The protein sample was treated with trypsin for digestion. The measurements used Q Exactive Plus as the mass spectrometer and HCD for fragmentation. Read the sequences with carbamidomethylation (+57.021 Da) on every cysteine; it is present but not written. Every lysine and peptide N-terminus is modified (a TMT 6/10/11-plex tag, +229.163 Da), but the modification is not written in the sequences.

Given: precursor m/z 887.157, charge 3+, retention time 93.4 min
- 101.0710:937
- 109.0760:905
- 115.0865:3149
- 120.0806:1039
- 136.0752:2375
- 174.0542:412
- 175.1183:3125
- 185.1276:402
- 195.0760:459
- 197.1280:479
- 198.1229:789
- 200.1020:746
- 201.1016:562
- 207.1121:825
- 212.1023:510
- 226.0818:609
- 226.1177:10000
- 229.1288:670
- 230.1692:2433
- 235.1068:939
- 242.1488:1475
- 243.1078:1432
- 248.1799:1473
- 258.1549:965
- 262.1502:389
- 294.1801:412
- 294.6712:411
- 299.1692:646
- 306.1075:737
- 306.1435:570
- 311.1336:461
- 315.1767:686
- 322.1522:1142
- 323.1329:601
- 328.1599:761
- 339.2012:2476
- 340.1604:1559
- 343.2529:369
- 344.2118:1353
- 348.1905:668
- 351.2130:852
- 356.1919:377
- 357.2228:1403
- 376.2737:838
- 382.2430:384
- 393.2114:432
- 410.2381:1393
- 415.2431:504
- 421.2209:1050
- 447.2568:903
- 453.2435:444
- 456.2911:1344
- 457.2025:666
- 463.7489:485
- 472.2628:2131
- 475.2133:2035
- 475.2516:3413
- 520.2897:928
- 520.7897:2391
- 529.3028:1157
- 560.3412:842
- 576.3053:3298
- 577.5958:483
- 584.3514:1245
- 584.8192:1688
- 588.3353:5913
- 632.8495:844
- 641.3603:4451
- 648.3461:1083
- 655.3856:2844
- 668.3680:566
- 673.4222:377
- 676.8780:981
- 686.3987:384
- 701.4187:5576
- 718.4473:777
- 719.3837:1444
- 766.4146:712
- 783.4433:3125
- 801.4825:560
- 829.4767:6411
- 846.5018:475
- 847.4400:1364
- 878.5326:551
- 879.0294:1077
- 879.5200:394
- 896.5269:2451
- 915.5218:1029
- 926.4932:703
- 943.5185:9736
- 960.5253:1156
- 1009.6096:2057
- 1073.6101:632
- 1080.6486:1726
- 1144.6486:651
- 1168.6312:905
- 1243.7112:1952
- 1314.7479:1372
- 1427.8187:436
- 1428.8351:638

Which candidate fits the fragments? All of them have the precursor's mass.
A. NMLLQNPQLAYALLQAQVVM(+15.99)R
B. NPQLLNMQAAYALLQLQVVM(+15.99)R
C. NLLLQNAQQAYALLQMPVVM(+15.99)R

(A)

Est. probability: 0.99
Peaks accounted for: 175.12 y1 +R, 322.15 y2 +M(+15.99), 421.22 y3 +V, 520.29 y4 +V, 648.35 y5 +Q, 719.38 y6 +A, 847.44 y7 +Q, 960.53 y8 +L, 1073.61 y9 +L, 1144.65 y10 +A, 344.21 b1 +N, 475.25 b2 +M, 588.34 b3 +L, 701.42 b4 +L, 829.48 b5 +Q, 943.52 b6 +N, 1168.63 b8 +PQ, 258.15 y2-CH4SO, 357.22 y3-CH4SO, 456.29 y4-CH4SO, 584.35 y5-CH4SO, 655.39 y6-CH4SO, 783.44 y7-CH4SO, 896.53 y8-CH4SO, 1009.61 y9-CH4SO, 1080.65 y10-CH4SO, 1243.71 y11-CH4SO, 1314.75 y12-CH4SO, 926.49 b6-NH3, 447.26 a2, 560.34 a3, 673.42 a4, 801.48 a5, 915.52 a6, 299.17 int. AQV, 306.14 int. AYA, 328.16 int. QAQ, 339.20 int. PQL, 340.16 int. QNP, 348.19 int. LAY, 356.19 int. LQN, 410.24 int. PQLA, 453.24 int. LQNP, 101.07 imm. Q, 136.08 imm. Y, 230.17 tag ion